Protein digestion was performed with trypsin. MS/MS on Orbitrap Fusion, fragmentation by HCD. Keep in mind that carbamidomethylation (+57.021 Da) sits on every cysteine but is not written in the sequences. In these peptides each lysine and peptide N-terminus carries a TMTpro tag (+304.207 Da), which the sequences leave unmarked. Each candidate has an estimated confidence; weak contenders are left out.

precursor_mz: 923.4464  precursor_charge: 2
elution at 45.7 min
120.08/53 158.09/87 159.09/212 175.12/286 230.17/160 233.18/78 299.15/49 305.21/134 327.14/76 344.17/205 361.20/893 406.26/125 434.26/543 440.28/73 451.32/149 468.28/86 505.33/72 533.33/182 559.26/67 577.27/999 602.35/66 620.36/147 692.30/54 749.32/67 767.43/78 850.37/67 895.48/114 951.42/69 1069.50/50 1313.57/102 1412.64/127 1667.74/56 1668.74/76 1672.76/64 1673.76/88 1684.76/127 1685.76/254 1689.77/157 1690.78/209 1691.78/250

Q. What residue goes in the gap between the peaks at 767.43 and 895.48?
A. They sit 128.05 apart, and that matches glutamine (Q) (residue mass 128.06).

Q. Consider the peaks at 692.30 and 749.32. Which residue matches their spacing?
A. With a residue mass of 57.02, glycine (G) matches the gap of 57.02.

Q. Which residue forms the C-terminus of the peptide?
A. R, arginine.

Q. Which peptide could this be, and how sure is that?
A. EVSFQTTGDSEWR (99%)

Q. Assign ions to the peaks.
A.
y4: 577.27
y2: 361.20
b1: 434.26
y1: 175.12
imm(W): 159.09
y2-NH3: 344.17
b2: 533.33
b3: 620.36
cleaved tag: 305.21
y12: 1412.64
a1: 406.26
b5: 895.48
y11: 1313.57
y1-NH3: 158.09
b4: 767.43
a2: 505.33
y8: 951.42
y7: 850.37
y4-H2O: 559.26
y6: 749.32
b3-H2O: 602.35
y5: 692.30
imm(F): 120.08

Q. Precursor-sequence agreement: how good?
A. Calculated m/z 923.4505 implies an error of -4.5 ppm.